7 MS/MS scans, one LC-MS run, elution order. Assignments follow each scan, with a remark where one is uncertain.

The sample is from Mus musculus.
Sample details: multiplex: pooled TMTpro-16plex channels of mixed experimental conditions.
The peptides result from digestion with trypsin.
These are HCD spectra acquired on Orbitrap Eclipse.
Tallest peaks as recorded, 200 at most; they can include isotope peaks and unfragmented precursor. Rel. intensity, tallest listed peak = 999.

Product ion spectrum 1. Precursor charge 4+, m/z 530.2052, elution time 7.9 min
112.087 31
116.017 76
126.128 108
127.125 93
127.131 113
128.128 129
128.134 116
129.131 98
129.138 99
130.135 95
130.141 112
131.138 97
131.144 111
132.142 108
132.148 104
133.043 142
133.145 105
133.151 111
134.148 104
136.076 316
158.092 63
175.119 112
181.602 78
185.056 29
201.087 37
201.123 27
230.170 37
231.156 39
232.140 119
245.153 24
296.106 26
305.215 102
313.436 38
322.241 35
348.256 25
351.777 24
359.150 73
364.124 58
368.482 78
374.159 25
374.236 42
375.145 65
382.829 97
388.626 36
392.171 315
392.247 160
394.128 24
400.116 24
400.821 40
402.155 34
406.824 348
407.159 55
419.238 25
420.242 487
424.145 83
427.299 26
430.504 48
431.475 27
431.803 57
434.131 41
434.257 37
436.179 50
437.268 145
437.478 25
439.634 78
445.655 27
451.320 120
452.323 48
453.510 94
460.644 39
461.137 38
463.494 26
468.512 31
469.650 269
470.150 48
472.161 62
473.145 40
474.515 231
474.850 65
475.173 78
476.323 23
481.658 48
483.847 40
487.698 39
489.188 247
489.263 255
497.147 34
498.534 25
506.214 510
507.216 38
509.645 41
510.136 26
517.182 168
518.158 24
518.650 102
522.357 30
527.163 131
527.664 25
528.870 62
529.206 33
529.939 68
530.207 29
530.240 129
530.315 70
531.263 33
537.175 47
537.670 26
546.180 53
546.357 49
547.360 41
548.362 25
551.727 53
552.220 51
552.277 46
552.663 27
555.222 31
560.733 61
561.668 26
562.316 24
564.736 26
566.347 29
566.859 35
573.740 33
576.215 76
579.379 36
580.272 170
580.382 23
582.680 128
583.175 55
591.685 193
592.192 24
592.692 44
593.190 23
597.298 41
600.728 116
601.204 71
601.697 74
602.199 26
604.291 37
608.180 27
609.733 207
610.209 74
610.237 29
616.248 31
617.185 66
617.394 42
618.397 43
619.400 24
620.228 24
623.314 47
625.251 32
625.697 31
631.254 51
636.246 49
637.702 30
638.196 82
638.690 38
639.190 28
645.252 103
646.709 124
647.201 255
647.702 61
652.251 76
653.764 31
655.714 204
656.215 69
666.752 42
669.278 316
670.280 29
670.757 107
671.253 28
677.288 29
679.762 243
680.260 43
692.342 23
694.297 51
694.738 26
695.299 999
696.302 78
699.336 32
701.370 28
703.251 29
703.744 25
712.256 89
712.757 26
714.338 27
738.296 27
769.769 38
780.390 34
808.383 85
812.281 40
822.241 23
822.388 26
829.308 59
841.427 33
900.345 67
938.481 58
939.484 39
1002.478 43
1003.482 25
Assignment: (+304.21)-DC(+57.02)DLQEDAC(+57.02)YNC(+57.02)GR + a calcium ion in place of two protons (+37.947 Da) (site open), highly likely, 90%
Observed mass: 2116.792 Da
Peaks accounted for:
b3+ 695.299
y4+ 506.214
b1+ 420.242
Imm-Y 136.076
y5+ 669.278
y3+ 392.171
y10-NH3++ 647.201
y4-NH3+ 489.188
y10++ 655.714
y9++ 591.685
b2+ 580.272
a1+ 392.247
Imm-C(cam) 133.043
y8++ 527.163
reporter ion 128.128
y9-H2O++ 582.680
y10-H2O++ 646.709
y2+ 232.140
reporter ion 128.134
reporter ion 127.131
reporter ion 130.141
y1+ 175.119
reporter ion 131.144
reporter ion 133.151
reporter ion 132.142
reporter ion 126.128
reporter ion 133.145
reporter ion 132.148
reporter ion 134.148
y8-NH3++ 518.650
tag ion 305.215
reporter ion 129.138
reporter ion 129.131
reporter ion 131.138
reporter ion 130.135
reporter ion 127.125
y11++ 712.256
b4+ 808.383
b3+ iso1 696.302
y5-NH3+ 652.251
y10++ iso1 656.215
y7+ 900.345
y3-NH3+ 375.145
y1-NH3+ 158.092
y10-NH3++ iso1 647.702
y6+ 829.308
a2+ 552.277
y6-NH3+ 812.281
y12++ 769.769
y4+ iso1 507.216
a4+ 780.390
Imm-R-NH3 112.087
b3-H2O+ 677.288
y5+ iso1 670.280
y11-H2O++ 703.251
precursor++++ 530.207
y11++ iso1 712.757
y8++ iso1 527.664
y3-H2O+ 374.159
y8-H2O++ 518.158

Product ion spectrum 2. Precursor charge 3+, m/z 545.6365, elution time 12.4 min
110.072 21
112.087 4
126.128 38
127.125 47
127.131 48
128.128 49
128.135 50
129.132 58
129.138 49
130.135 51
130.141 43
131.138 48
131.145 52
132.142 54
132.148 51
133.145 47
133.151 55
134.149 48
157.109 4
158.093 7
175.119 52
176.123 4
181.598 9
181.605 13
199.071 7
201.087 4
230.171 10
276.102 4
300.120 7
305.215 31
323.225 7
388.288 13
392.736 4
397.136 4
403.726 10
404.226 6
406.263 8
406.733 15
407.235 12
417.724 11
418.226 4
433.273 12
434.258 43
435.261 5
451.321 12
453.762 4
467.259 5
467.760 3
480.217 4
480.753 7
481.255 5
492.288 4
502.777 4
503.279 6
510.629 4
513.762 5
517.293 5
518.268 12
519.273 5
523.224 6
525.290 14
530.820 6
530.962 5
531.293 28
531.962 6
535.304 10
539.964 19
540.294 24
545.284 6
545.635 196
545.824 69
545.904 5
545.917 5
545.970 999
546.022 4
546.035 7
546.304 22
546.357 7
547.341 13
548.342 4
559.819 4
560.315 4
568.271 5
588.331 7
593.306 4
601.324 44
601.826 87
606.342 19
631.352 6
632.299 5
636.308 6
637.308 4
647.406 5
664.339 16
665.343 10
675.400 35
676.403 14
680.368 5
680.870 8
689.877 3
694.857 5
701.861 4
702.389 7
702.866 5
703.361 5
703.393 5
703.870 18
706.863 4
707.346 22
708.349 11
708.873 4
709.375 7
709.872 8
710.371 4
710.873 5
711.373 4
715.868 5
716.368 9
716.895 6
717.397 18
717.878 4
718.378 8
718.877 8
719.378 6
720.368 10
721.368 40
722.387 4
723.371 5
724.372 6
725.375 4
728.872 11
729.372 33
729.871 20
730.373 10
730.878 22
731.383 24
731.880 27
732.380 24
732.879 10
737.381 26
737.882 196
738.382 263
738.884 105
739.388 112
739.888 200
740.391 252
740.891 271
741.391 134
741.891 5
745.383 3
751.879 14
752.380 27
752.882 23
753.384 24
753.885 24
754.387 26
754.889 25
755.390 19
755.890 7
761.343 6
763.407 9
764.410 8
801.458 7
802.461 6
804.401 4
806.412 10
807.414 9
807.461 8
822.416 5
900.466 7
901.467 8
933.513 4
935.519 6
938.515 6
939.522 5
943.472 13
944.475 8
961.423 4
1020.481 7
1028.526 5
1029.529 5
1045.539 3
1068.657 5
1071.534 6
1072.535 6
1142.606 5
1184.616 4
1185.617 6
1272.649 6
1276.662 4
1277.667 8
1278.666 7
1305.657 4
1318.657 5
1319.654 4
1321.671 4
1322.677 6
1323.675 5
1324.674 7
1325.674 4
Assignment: no peptide assigned
Observed mass: 1633.888 Da

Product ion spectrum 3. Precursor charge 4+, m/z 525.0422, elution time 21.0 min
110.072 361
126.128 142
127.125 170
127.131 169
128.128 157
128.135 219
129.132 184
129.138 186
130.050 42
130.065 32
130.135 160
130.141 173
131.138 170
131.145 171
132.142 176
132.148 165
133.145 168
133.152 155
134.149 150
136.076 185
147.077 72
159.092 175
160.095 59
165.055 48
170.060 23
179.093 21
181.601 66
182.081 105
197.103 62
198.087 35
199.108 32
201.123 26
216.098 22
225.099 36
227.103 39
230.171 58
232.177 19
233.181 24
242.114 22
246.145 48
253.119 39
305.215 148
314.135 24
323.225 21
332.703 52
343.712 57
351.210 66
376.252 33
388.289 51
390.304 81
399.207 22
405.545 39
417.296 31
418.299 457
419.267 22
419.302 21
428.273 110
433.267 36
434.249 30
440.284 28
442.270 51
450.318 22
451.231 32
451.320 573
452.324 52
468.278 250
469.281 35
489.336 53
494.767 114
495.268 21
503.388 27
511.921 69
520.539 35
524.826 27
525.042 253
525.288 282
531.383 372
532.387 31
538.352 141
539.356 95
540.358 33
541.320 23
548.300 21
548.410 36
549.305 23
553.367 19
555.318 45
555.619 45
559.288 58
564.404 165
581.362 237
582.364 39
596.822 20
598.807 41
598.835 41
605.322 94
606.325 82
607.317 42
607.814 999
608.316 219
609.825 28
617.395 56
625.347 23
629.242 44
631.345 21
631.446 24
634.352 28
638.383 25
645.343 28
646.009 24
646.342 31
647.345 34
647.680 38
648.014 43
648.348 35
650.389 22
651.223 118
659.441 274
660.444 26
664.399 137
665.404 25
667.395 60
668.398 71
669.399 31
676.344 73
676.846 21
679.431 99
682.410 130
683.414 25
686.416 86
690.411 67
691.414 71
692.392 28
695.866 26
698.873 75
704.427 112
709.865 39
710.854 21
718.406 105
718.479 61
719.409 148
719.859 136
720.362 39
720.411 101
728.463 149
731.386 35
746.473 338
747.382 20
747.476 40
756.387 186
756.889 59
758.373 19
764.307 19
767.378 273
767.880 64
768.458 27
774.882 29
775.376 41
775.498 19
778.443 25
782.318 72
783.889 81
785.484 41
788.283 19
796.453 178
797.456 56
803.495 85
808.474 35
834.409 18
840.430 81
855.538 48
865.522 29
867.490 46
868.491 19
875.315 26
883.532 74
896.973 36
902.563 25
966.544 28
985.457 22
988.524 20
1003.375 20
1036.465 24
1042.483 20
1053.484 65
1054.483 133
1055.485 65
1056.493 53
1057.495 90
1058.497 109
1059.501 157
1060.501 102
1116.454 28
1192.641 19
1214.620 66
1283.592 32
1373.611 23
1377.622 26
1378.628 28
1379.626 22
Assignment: not identified
Observed mass: 2096.140 Da

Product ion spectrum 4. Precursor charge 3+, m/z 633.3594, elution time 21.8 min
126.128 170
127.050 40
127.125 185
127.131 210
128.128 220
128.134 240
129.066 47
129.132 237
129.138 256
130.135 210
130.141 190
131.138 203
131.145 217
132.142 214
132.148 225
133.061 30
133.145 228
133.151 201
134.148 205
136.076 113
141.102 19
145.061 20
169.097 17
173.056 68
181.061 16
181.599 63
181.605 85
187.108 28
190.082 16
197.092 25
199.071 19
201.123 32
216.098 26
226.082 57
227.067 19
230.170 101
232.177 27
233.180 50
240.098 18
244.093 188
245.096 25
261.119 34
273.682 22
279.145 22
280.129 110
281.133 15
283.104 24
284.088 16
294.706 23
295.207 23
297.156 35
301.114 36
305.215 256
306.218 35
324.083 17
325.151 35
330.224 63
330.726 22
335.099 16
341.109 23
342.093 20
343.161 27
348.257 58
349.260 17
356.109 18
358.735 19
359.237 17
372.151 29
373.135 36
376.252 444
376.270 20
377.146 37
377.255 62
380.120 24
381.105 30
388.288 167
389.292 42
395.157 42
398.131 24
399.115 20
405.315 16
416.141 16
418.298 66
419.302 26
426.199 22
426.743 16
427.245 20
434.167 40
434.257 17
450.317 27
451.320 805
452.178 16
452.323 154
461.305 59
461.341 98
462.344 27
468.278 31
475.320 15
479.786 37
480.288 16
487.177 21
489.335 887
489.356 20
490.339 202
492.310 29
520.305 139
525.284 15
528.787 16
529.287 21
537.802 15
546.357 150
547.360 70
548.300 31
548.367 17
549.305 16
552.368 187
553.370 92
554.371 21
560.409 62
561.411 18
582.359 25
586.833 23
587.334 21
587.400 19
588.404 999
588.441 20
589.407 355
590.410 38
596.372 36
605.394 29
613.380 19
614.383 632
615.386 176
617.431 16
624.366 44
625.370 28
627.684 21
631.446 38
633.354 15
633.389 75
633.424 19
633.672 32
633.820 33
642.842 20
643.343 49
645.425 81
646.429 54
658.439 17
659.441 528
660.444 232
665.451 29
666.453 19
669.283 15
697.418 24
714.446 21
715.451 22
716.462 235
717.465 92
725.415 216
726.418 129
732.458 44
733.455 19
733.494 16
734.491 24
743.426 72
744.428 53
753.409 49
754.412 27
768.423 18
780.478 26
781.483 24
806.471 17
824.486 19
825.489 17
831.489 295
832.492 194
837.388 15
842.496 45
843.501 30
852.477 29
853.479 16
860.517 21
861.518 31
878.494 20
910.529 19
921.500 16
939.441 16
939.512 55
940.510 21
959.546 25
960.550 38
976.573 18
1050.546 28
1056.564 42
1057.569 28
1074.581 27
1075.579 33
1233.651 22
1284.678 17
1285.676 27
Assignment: (+304.21)-AIVAGDQN(-17.03)VEYK(+304.21), highly likely, 90%
Chemical formula: C73[13C]14H138N16[15N]4O26
Precursor error: +6.4 ppm
Explained intensity: 75%
Organism: Mus musculus
Observed mass: 1897.056 Da
Peaks accounted for:
b3+ 588.404
b2+ 489.335
y1+ 451.320
y2+ 614.383
b4+ 659.441
b1+ 376.252
b3+ iso1 589.407
b6+ 831.489
tag ion 305.215
reporter ion 129.138
reporter ion 128.134
reporter ion 129.132
b5+ 716.462
b4+ iso1 660.444
reporter ion 133.145
reporter ion 132.148
reporter ion 128.128
reporter ion 131.145
y3-H2O+ 725.415
reporter ion 132.142
reporter ion 127.131
reporter ion 130.135
reporter ion 134.148
reporter ion 131.138
b2+ iso1 490.339
reporter ion 133.151
b6+ iso1 832.492
reporter ion 130.141
int. DQ 244.093
reporter ion 127.125
y2+ iso1 615.386
reporter ion 126.128
y1+ iso1 452.323
y3-H2O+ iso1 726.418
Imm-Y 136.076
a2+ 461.341
b5+ iso1 717.465
y3+ 743.426
int. GD 173.056
a3+ 560.409
b1+ iso1 377.255
a1+ 348.257
int. QN(-17.03) 226.082
y5+ 939.512
y3+ iso1 744.428
int. AG 129.066
y4+ 842.496
b8+ 1056.564
b3+ iso2 590.410
a4+ 631.446
int. GDQ 301.114
y2-H2O+ 596.372
tag ion iso1 306.218
int. QN(-17.03)V 325.151
y4+ iso1 843.501
int. AGDQ 372.151
b8+ iso1 1057.569
y6-NH3+ 1050.546
int. VAGD 343.161
a2+ iso1 462.344
b10+ iso1 1285.676
int. DQ-CO 216.098
b7+ 959.546
int. N(-17.03)V 197.092
int. DQ iso1 245.096
int. GDQN(-17.03) 398.131
int. DQN(-17.03) 341.109
y5+ iso1 940.510
precursor-NH3+++ 627.684
int. GD-CO 145.061
y4-H2O+ 824.486
a3+ iso1 561.411
b10+ 1284.678
a1+ iso1 349.260
int. N(-17.03)V-CO 169.097
y4-H2O+ iso1 825.489
y5-H2O+ 921.500
precursor+++ 633.354
y6-H2O++ 525.284

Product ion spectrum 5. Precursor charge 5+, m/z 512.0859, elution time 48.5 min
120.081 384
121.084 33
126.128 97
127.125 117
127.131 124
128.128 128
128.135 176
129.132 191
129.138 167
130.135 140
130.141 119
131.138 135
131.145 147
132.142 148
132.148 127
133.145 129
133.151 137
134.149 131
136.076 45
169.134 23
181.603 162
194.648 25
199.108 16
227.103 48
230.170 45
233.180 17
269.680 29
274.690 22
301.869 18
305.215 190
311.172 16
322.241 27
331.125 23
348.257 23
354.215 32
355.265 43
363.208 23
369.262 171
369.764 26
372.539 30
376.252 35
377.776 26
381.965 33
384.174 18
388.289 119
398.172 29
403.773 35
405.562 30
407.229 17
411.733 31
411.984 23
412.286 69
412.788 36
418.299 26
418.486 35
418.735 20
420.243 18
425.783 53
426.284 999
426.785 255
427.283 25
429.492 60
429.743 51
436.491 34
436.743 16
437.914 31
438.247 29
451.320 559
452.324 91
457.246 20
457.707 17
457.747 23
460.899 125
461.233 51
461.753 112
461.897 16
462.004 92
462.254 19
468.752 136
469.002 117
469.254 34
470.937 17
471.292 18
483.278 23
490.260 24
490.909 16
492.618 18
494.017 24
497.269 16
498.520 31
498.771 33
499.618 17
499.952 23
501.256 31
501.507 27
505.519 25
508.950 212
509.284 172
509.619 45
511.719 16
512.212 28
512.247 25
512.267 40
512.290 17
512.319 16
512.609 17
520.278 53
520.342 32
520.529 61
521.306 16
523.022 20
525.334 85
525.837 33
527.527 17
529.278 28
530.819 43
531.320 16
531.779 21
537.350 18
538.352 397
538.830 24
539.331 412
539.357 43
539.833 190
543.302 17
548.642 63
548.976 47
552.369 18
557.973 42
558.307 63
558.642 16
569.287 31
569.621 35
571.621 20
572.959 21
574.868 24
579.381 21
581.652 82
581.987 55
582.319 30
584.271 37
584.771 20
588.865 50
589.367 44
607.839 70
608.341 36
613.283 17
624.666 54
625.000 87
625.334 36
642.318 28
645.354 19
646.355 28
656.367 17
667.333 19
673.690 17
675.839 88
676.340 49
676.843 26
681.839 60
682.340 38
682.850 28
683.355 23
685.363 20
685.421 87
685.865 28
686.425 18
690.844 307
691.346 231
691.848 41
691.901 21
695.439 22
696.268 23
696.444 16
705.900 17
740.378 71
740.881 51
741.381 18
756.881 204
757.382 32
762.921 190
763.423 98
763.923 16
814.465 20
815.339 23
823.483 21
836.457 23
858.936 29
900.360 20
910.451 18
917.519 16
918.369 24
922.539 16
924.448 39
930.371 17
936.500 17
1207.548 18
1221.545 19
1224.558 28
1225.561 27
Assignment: no peptide assigned
Observed mass: 2555.393 Da

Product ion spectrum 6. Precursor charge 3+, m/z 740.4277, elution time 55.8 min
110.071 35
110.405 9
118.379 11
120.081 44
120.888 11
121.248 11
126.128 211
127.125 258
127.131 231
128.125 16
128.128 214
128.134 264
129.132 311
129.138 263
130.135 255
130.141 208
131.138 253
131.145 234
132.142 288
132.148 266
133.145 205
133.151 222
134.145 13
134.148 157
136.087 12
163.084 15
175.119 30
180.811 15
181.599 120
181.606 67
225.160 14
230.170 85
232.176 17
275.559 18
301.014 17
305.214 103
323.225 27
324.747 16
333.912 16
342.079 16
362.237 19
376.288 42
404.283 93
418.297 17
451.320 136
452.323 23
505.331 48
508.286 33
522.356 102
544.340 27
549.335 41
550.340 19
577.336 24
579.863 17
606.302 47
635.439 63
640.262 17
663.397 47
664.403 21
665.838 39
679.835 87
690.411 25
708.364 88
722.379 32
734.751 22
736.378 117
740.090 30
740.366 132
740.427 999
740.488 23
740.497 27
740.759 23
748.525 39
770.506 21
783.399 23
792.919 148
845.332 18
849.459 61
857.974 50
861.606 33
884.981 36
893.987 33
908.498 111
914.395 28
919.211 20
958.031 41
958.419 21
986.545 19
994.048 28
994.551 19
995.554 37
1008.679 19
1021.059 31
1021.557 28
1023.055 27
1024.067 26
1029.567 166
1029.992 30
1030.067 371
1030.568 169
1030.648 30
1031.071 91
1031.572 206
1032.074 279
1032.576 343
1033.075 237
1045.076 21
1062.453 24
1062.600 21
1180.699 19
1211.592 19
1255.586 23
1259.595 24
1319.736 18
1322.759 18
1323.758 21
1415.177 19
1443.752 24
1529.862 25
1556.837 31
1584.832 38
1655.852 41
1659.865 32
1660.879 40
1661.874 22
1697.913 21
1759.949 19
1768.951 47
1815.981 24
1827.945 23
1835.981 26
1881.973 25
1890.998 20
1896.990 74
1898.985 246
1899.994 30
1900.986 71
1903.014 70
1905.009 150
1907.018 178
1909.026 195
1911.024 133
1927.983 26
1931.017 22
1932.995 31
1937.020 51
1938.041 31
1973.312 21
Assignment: (+304.21)-VTGQNQEQFLLLAK(+304.21) + a sodium ion in place of a proton (+21.982 Da) (site open), highly likely, 90%
Organism: Mus musculus
Observed mass: 2218.261 Da
Peaks accounted for:
precursor+++ 740.427
reporter ion 129.132
reporter ion 132.142
reporter ion 132.148
reporter ion 128.134
reporter ion 129.138
reporter ion 127.125
reporter ion 130.135
reporter ion 131.138
reporter ion 131.145
reporter ion 127.131
reporter ion 133.151
reporter ion 128.128
reporter ion 126.128
reporter ion 130.141
reporter ion 133.145
reporter ion 134.148
y1+ 451.320
y13++ 908.498
tag ion 305.214
y2+ 522.356
b1+ 404.283
y3+ 635.439
y12-NH3++ 849.459
y12++ 857.974
b2+ 505.331
b13+ 1768.951
Imm-F 120.081
a1+ 376.288
y4+ 748.525
b11+ 1584.832
y5+ 861.606
a11+ 1556.837
b3-H2O+ 544.340
y10+ 1529.862
b4+ 690.411
y13+ 1815.981
y1+ iso1 452.323
precursor+++ iso1 740.759
precursor-NH3+++ 734.751
b12+ 1697.913
y6+ 1008.679
b8+ 1211.592
reporter ion 128.125
reporter ion 134.145

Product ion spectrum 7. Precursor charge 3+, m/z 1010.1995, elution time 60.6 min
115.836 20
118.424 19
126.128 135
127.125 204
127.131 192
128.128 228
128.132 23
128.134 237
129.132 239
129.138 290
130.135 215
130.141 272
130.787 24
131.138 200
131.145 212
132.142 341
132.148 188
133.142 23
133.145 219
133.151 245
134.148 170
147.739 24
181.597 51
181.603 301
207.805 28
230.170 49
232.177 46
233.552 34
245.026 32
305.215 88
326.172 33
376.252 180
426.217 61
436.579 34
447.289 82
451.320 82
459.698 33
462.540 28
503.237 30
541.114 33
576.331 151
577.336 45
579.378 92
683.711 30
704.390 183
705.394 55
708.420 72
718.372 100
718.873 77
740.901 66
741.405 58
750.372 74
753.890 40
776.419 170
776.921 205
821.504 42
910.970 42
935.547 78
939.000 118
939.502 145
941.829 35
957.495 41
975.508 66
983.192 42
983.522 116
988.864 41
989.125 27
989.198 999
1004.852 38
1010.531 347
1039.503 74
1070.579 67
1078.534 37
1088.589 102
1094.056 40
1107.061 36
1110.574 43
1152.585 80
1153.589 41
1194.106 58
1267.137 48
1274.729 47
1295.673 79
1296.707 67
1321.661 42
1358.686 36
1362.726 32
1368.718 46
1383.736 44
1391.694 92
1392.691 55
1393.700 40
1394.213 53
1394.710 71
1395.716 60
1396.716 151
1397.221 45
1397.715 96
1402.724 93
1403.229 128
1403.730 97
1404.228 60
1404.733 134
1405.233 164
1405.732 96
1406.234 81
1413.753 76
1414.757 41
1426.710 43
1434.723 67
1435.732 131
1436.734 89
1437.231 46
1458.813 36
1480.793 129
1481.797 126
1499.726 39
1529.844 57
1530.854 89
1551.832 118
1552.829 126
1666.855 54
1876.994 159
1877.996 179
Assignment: (+304.21)-AAEQM(+15.99)STLPIDAPSPLENLEQK(+304.21) with a sodium ion in place of a proton (+21.982 Da); the site is not settled, highly likely, 90%
Organism: Mus musculus
Observed mass: 3027.577 Da
Peaks accounted for:
reporter ion 132.142
reporter ion 129.138
reporter ion 130.141
reporter ion 133.151
reporter ion 129.132
reporter ion 128.134
reporter ion 128.128
reporter ion 133.145
reporter ion 130.135
reporter ion 131.145
y11++ iso1 776.921
reporter ion 127.125
reporter ion 131.138
reporter ion 127.131
reporter ion 132.148
b4+ 704.390
b1+ 376.252
y14+ iso1 1877.996
y11++ 776.419
reporter ion 134.148
y14+ 1876.994
b3+ 576.331
y14++ iso1 939.502
reporter ion 126.128
y10+ 1480.793
y10+ iso1 1481.797
y11+ iso1 1552.829
y14++ 939.000
y11+ 1551.832
b8-CH4SO+ 1088.589
y2+ 579.378
tag ion 305.215
b2+ 447.289
y1+ 451.320
b8+ 1152.585
y5+ 935.547
b11-CH4SO+ 1413.753
b7+ 1039.503
y3+ 708.420
y8+ 1296.707
y10++ 740.901
b7-CH4SO+ 975.508
y10++ iso1 741.405
b4+ iso1 705.394
y12+ 1666.855
b3+ iso1 577.336
y9+ 1383.736
y4+ 821.504
b8+ iso1 1153.589
b11-CH4SO+ iso1 1414.757
precursor-CH4SO+++ 988.864
int. PID 326.172
b10+ 1362.726
reporter ion 128.132
reporter ion 133.142